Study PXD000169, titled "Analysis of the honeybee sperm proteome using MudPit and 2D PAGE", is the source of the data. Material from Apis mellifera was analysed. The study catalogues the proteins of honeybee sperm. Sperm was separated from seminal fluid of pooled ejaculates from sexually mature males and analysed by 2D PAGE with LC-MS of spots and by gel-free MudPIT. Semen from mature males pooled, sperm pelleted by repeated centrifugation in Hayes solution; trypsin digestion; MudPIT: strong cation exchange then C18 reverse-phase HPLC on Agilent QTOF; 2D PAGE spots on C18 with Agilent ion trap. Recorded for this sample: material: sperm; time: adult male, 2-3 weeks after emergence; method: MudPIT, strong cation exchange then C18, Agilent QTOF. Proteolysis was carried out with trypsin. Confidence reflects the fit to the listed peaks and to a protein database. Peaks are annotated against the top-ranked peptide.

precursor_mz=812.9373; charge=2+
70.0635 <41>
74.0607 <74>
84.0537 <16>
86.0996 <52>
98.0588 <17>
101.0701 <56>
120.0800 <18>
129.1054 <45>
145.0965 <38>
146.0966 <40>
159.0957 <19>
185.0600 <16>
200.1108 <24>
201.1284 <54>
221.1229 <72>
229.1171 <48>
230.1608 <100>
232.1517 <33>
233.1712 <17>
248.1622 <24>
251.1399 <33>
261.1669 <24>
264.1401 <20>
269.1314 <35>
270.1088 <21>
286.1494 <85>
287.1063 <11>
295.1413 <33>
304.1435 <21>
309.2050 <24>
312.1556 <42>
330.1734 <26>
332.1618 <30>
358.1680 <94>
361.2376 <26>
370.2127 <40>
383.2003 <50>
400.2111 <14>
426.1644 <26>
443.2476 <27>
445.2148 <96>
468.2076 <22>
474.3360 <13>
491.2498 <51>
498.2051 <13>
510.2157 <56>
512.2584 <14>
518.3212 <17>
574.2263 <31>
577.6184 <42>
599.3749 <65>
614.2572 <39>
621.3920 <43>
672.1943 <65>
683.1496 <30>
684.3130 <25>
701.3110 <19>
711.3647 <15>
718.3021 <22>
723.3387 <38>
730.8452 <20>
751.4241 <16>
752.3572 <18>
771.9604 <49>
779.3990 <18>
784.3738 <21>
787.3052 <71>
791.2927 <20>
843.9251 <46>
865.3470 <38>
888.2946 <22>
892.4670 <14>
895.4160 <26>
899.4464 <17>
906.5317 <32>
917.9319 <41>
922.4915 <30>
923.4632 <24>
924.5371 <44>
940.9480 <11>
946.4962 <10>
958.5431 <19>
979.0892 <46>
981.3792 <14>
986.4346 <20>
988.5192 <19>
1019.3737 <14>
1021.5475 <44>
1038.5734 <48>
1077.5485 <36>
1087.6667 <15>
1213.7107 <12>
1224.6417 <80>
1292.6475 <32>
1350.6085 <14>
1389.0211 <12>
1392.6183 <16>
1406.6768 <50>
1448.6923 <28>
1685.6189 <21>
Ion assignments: 248.1622 y2; 361.2376 y3; 474.3360 y4; 621.3920 y5; 924.5371 y8; 1038.5734 y9; 1224.6417 y10; 229.1171 b2; 330.1734 b3; 701.3110 b6; 906.5317 y8-H2O; 1021.5475 y9-NH3; 312.1556 b3-H2O; 383.2003 b4-H2O; 684.3130 b6-NH3; 784.3738 b7-H2O; 986.4346 b9-H2O; 86.0996 a1; 201.1284 a2; 304.1435 internal TTT; 74.0607 immonium T; 120.0800 immonium F
Putative peptide: LDTAWNTTTFLLTK (confidence 90%)
Calculated mass: 1623.8508 Da
Precursor error: +5.7 ppm
Share of listed intensity explained: 25%
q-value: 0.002
Species: Apis mellifera
Specificity: one end was not made by the enzyme